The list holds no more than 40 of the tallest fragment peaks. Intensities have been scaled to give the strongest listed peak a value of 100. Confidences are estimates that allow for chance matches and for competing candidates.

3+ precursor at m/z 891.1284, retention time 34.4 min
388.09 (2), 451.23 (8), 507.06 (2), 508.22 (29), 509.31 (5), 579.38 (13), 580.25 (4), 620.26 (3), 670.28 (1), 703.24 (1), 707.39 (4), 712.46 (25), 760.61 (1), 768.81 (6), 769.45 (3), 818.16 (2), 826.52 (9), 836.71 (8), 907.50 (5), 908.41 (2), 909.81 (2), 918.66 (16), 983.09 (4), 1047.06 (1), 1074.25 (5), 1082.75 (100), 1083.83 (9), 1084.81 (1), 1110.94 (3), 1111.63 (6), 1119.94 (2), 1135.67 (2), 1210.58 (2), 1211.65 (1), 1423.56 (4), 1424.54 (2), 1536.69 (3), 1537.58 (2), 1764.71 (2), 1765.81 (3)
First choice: [+304.2054]-AEDPSNYENVIDIAEQAGK[+304.2054]
P(correct): 99%
Close rivals: none
Precursor error: +1.3 ppm
Cleavages seen: 11 of 18
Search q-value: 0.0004
Source protein: Clathrin heavy chain (CHC1, P22137)
Location: 1137-1155
Organism: Saccharomyces cerevisiae
Stretches of unproven order: A1-D3, P4-E8, N9-V10
Annotation: y1 = 451.23; y2 = 508.22; y2 isotope = 509.31; y3 = 579.38; y3 isotope = 580.25; b3 = 620.26; y4 = 707.39; b10(2+) = 712.46; b11(2+) = 768.81; b12(2+) = 826.52; y6 = 907.50; y6 isotope = 908.41; b14(2+) = 918.66; b15(2+) = 983.09; b17(2+) = 1082.75; b18(2+) = 1110.94; y8 = 1135.67; b8 = 1210.58; b8 isotope = 1211.65; b10 = 1423.56; b10 isotope = 1424.54; b11 = 1536.69; b11 isotope = 1537.58

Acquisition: Taxon: Saccharomyces cerevisiae. Proteins were cut into peptides with trypsin. Peptides were fragmented with CID. The fragment scans are low resolution (about ±0.5 m/z).